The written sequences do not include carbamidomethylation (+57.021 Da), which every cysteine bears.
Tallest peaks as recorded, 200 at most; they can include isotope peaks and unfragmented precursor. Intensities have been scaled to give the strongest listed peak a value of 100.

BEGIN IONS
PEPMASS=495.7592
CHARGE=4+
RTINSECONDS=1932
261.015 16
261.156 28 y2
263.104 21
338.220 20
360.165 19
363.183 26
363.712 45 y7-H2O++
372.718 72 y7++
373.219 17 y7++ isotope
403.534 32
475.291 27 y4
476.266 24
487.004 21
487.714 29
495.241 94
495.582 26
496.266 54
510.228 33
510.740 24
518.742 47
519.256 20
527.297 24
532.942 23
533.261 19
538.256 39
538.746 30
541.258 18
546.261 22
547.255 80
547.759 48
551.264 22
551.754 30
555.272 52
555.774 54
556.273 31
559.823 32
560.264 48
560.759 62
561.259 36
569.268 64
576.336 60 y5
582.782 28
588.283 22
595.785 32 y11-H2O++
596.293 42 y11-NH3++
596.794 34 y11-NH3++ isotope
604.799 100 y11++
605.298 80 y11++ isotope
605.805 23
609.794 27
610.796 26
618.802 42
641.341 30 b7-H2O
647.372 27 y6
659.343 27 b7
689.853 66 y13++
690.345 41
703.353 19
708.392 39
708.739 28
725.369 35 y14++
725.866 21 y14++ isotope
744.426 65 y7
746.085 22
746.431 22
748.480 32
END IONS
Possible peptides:
* QAAIFAGLPETVPATTLNK + a calcium ion in place of two protons (+37.947 Da) (site open) (prob. 90%)
Taxon: Myxococcus xanthus
Precursor neutral mass: 1979.008 Da

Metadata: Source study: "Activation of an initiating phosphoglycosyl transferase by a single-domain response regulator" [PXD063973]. Biological source: Myxococcus xanthus DK 1622. Cells grown exponentially in 1% CTT broth; whole-cell SLS lysis, trypsin digest and DIA, or biotin labelling, streptavidin pull-down and on-bead digest with DDA; nanoLC C18, Orbitrap Exploris 480, HCD. Conditions of this sample: strain: DK1622 background; material: cells. Proteins were cut into peptides with trypsin. Peptides were fragmented with HCD and the spectra were recorded on Orbitrap Exploris 480.